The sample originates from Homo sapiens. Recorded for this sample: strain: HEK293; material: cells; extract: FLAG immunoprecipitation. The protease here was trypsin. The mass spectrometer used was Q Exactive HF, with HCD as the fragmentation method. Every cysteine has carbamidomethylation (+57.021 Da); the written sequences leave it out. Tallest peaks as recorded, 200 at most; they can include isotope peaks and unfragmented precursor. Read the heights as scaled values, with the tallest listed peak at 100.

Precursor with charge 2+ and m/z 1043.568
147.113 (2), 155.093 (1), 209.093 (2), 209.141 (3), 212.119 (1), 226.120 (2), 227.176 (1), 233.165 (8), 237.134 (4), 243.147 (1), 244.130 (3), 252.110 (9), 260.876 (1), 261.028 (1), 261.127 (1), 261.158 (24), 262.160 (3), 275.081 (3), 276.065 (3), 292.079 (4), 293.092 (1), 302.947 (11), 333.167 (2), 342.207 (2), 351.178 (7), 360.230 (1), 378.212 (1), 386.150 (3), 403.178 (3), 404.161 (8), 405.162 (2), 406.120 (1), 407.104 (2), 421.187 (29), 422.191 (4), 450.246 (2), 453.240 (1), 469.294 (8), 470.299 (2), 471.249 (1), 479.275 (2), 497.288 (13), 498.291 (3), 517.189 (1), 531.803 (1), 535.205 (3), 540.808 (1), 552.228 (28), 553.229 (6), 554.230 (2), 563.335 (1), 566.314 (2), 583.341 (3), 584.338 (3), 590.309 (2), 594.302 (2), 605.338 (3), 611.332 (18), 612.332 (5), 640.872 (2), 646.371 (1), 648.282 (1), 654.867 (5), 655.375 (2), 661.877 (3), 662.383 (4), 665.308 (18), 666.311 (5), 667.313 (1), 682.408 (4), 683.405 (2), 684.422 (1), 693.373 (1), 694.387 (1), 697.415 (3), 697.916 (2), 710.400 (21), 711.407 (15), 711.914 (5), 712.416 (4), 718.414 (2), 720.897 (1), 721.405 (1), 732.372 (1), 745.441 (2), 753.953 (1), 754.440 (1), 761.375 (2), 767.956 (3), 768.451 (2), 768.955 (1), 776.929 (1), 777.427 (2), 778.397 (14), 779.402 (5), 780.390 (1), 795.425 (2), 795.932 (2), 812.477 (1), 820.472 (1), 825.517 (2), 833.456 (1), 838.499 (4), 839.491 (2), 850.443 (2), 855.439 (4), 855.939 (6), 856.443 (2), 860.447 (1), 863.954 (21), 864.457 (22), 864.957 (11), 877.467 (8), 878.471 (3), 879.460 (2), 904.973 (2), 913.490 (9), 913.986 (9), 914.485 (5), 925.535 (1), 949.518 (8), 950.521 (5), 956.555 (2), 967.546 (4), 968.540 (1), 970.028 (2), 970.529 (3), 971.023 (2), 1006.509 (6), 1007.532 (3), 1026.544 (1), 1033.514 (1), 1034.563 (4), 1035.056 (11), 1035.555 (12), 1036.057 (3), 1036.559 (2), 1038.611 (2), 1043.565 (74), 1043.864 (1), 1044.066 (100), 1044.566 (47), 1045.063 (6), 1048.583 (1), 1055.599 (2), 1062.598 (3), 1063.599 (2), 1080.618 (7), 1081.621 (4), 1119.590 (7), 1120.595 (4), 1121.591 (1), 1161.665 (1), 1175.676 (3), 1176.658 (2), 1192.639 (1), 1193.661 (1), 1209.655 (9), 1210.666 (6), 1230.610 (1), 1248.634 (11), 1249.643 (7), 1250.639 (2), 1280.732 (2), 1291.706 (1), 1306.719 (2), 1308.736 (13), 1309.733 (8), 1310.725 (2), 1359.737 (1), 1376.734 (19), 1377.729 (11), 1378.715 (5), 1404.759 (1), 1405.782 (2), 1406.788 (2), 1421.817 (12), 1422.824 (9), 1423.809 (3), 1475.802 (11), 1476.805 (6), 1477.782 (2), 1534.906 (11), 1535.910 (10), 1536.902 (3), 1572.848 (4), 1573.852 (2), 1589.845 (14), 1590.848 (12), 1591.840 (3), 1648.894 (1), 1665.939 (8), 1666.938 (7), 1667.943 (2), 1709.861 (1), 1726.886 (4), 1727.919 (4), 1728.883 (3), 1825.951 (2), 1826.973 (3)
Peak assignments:
* 147.113 = y(1)+
* 209.141 = int(VH-CO)
* 227.176 = int(LL)
* 233.165 = a(2)+
* 237.134 = int(VH)
* 243.147 = b(2)-H2O+
* 244.130 = y(2)-NH3+
* 252.110 = int(HN)
* 261.158 = b(2)+
* 262.160 = b(2)+ 13C
* 275.081 = int(CN)
* 292.079 = int(MC)
* 351.178 = int(VHN)
* 360.230 = b(3)+
* 403.178 = y(3)-H2O+
* 404.161 = y(3)-NH3+
* 405.162 = int(LMC)
* 406.120 = int(MCN)
* 421.187 = y(3)+
* 422.191 = y(3)+ 13C
* 450.246 = int(VHNV)
* 469.294 = a(4)+
* 470.299 = int(VKEL)
* 471.249 = int(ELEV)
* 479.275 = b(4)-H2O+
* 497.288 = b(4)+
* 498.291 = b(4)+ 13C
* 531.803 = b(9)-H2O++
* 535.205 = y(4)-NH3+
* 540.808 = b(9)++
* 552.228 = y(4)+
* 553.229 = y(4)+ 13C
* 554.230 = y(4)+ 13C2
* 594.302 = b(5)-NH3+
* 605.338 = b(10)++
* 611.332 = b(5)+
* 612.332 = b(5)+ 13C
* 648.282 = y(5)-NH3+
* 654.867 = b(11)++
* 665.308 = y(5)+
* 666.311 = y(5)+ 13C
* 667.313 = y(5)+ 13C2
* 682.408 = a(6)+
* 693.373 = b(6)-NH3+
* 710.400 = b(6)+
* 711.407 = b(6)+ 13C
* 712.416 = b(6)+ 13C2
* 761.375 = y(6)-NH3+
* 767.956 = b(13)++
* 778.397 = y(6)+
* 779.402 = y(6)+ 13C
* 795.425 = y(13)++
* 795.932 = y(13)++ 13C
* 838.499 = b(7)+
* 855.439 = y(14)-NH3++
* 855.939 = y(14)-NH3++ 13C
* 856.443 = y(14)-NH3++ 13C2
* 860.447 = y(7)-NH3+
* 863.954 = y(14)++
* 864.457 = y(14)++ 13C
* 864.957 = y(14)++ 13C2
* 877.467 = y(7)+
* 878.471 = y(7)+ 13C
* 904.973 = b(15)-NH3++
* 913.490 = b(15)++
* 913.986 = b(15)++ 13C
* 914.485 = b(15)++ 13C2
* 949.518 = b(8)-H2O+
* 950.521 = b(8)-H2O+ 13C
* 967.546 = b(8)+
* 970.028 = y(16)++
* 970.529 = y(16)++ 13C
* 971.023 = y(16)++ 13C2
* 1006.509 = y(8)+
* 1034.563 = precursor-H2O++
* 1035.056 = precursor-NH3++
* 1035.555 = precursor-NH3++ 13C
* 1036.057 = precursor-NH3++ 13C2
* 1036.559 = precursor-NH3++ 13C3
* 1043.565 = precursor++
* 1044.066 = precursor++ 13C
* 1044.566 = precursor++ 13C2
* 1045.063 = precursor++ 13C3
* 1062.598 = b(9)-H2O+
* 1063.599 = b(9)-H2O+ 13C
* 1080.618 = b(9)+
* 1081.621 = b(9)+ 13C
* 1119.590 = y(9)+
* 1120.595 = y(9)+ 13C
* 1121.591 = y(9)+ 13C2
* 1192.639 = b(10)-NH3+
* 1209.655 = b(10)+
* 1210.666 = b(10)+ 13C
* 1230.610 = y(10)-H2O+
* 1248.634 = y(10)+
* 1249.643 = y(10)+ 13C
* 1250.639 = y(10)+ 13C2
* 1280.732 = a(11)+
* 1291.706 = b(11)-NH3+
* 1308.736 = b(11)+
* 1309.733 = b(11)+ 13C
* 1310.725 = b(11)+ 13C2
* 1376.734 = y(11)+
* 1377.729 = y(11)+ 13C
* 1421.817 = b(12)+
* 1422.824 = b(12)+ 13C
* 1475.802 = y(12)+
* 1476.805 = y(12)+ 13C
* 1534.906 = b(13)+
* 1535.910 = b(13)+ 13C
* 1536.902 = b(13)+ 13C2
* 1589.845 = y(13)+
* 1590.848 = y(13)+ 13C
* 1591.840 = y(13)+ 13C2
* 1665.939 = b(14)+
* 1666.938 = b(14)+ 13C
* 1667.943 = b(14)+ 13C2
* 1709.861 = y(14)-NH3+
* 1726.886 = y(14)+
Top candidate: FLVHNVKELEVLLMCNK
Probability: 0.99
Intensity explained: 86%
Protein match: Large ribosomal subunit protein eL32 (RPL32, P62910)
Order not shown by the fragments: none